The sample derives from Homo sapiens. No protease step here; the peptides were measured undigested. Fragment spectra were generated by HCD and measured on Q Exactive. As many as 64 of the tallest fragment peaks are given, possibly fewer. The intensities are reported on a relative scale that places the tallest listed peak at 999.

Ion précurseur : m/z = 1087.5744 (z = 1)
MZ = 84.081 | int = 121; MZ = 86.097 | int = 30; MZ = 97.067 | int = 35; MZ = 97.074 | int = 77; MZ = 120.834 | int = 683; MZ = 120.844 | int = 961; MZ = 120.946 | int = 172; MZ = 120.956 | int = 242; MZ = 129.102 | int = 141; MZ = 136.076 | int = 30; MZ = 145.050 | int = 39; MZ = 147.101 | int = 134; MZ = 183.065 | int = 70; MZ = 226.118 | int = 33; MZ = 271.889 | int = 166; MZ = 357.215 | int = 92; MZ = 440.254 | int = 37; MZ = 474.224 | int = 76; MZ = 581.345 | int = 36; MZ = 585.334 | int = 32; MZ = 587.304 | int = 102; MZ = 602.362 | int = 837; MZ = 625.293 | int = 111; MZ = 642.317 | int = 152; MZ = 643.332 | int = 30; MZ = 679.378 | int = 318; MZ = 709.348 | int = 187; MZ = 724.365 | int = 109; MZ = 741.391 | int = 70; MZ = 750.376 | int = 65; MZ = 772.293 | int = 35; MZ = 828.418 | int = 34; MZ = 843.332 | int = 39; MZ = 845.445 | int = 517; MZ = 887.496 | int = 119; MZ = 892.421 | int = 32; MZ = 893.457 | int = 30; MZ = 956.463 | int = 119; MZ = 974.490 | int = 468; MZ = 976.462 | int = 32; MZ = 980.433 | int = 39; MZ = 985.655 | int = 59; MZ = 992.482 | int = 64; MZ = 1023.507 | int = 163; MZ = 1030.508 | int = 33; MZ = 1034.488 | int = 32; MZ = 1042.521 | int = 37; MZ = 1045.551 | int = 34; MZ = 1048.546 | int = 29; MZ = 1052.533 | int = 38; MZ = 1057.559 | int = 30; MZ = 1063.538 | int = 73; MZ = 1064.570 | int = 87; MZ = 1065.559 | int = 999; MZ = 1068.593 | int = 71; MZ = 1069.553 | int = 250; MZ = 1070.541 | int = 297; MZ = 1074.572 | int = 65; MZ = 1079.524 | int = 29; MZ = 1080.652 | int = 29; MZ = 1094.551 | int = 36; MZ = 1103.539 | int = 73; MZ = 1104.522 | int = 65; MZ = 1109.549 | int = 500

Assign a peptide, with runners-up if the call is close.
LEQDRVQSL
Estimated probability: 0.99
Alternative assignments: none close

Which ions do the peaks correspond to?
602.36 y5; 845.45 y7; 974.49 y8; 1070.54 prec-NH3; 1069.55 prec-H2O; 642.32 b5; 625.29 b5-NH3; 724.37 b6-NH3; 741.39 b6; 828.42 y7-NH3; 585.33 y5-NH3; 86.10 imm. L/I

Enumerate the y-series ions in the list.
y5, y7 and y8.

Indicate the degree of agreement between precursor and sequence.
Using the theoretical m/z of 1087.5742, one obtains an error of +0.2 ppm.